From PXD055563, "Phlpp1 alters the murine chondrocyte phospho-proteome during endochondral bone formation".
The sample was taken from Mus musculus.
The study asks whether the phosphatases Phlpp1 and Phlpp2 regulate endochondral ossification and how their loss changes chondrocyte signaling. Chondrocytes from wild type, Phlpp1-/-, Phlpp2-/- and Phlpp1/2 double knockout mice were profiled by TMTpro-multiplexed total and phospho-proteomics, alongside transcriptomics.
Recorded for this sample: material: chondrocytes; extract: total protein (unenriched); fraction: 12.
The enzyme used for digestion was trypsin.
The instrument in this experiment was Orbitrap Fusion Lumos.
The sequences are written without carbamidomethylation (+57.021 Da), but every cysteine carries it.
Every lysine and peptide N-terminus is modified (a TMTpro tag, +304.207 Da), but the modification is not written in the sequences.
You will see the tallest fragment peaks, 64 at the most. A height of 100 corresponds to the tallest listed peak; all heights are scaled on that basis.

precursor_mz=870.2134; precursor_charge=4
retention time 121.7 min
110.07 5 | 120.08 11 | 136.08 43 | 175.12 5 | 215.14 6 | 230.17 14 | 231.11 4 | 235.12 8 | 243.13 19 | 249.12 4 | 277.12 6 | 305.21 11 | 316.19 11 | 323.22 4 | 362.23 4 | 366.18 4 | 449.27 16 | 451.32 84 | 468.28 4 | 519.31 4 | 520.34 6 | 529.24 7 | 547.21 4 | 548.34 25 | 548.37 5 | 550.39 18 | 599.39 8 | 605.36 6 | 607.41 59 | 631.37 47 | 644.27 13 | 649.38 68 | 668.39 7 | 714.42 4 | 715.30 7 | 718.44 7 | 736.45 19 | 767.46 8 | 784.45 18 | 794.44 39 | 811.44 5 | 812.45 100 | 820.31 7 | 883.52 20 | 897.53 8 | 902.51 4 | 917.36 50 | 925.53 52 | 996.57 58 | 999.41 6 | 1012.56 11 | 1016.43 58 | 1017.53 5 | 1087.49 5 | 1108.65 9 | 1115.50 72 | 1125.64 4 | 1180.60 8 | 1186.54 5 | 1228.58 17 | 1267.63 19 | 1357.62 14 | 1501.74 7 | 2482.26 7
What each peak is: imm(F) = 120.08, imm(Y) = 136.08, int LE-CO = 215.14, int LE = 243.13, int EF-CO = 249.12, int EF = 277.12, intact tag = 305.21, b1 = 362.23, int PPGN = 366.18, b2 = 449.27, y1 = 451.32, a3 = 520.34, int PPGNY = 529.24, int PGNYD = 547.21, b3 = 548.34, y2 = 550.39, y3 = 607.41, b4-H2O = 631.37, int PPGNYD = 644.27, b4 = 649.38, y4-H2O = 718.44, y4 = 736.45, a5 = 784.45, b5-H2O = 794.44, b5 = 812.45, y5 = 883.52, a6 = 897.53, b6 = 925.53, b7 = 996.57, y6 = 1012.56, y7 = 1125.64, y20 = 2482.26
ID: GSVTYIAPPGNYDASDVVLELEFEGVK [99%]
Mods: only the fixed ones; Elemental formula: C146[13C]14H247N31[15N]4O50; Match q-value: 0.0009; Organism: Mus musculus; Measured neutral mass: 3476.824 Da